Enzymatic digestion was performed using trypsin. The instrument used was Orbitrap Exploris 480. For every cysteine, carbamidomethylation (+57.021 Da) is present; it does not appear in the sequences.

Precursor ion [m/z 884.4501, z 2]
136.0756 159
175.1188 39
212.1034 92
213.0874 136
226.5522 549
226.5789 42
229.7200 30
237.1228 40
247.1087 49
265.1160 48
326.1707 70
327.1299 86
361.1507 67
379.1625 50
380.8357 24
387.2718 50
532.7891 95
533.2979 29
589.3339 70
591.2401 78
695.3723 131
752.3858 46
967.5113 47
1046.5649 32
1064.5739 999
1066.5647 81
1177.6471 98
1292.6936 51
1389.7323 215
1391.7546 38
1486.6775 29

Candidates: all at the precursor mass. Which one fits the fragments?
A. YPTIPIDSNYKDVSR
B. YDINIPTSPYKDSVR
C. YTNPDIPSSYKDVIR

C, sequence YTNPDIPSSYKDVIR.

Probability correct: 0.99
Identified fragments: 175.12 y1, 387.27 y3, 967.51 y8, 1064.57 y9, 532.79 y9++, 1177.65 y10, 589.33 y10++, 1292.69 y11, 1389.73 y12, 695.37 y12++, 752.39 y13++, 265.12 b2, 379.16 b3, 591.24 b5, 1046.56 y9-H2O, 247.11 b2-H2O, 361.15 b3-H2O, 237.12 a2, 212.10 internal NP, 213.09 internal PD, 326.17 internal PDI, 327.13 internal NPD, 136.08 Y immonium